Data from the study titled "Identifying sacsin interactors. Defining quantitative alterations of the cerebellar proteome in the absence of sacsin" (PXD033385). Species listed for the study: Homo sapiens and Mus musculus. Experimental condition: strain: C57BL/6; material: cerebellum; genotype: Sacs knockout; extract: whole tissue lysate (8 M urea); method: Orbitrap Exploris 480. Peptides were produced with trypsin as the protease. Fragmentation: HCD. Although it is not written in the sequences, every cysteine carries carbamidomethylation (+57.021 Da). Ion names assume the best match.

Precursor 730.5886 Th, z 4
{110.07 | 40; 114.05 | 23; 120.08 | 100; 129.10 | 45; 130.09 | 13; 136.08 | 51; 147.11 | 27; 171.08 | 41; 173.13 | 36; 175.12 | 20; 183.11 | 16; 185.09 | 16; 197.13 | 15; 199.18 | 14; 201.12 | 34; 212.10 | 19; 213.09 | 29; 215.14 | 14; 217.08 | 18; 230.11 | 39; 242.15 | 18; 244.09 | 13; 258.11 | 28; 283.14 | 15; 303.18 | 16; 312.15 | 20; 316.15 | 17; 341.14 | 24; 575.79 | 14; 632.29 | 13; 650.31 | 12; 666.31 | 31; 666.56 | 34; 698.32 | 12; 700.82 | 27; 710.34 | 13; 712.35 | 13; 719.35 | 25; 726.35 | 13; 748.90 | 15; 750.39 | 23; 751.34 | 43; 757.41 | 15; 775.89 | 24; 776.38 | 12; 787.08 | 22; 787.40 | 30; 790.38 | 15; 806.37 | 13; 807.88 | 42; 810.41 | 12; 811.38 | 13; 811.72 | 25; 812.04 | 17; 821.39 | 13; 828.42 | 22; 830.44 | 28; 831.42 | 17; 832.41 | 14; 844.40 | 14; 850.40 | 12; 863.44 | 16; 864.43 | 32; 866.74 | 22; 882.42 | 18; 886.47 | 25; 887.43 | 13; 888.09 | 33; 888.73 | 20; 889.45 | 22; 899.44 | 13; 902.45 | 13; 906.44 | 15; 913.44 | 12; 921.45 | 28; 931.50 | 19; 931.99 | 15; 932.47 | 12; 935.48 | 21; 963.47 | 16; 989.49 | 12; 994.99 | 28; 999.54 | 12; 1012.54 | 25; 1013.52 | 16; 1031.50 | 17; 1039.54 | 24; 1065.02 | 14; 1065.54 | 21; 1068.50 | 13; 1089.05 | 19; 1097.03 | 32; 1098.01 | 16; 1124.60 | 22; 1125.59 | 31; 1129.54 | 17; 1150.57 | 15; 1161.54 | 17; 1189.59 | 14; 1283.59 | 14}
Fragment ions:
175.12: y1 +R
303.18: y2 +Q
632.29: y10++
700.82: y11++ +H
751.34: y12++ +T
807.88: y13++ +L
864.43: y14++ +L
921.45: y15++ +N
994.99: y16++ +F
1097.03: y18++ +GF
1161.54: y19++ +E
666.31: y22++++ +PDQ
114.05: b1 +[Acetyl]-A
171.08: b2 +G
258.11: b3 +S
719.35: y12-CH4SO++
775.89: y13-CH4SO++
889.45: y15-CH4SO++
1065.02: y18-CH4SO++
1098.01: b20-NH3++
230.11: a3
341.14: int(PDQ)
110.07: imm. H
120.08: imm. F
Proposed peptide: [Acetyl]-AGSPDQEGFFNLLTHVQGDRM[Oxidation]EEQR (prob. 0.99)
Mods: acetylation on the N-terminus and oxidation on M21
Calculated monoisotopic mass: 2918.3253 Da
Precursor error: -0.0 ppm
Explained intensity: 34%
Bonds covered: 14 of 24
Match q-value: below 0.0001
Source protein: Purkinje cell protein 2 (Pcp2, P12660)
Order not shown by the fragments: P4-Q6, G8-F9, V16-E23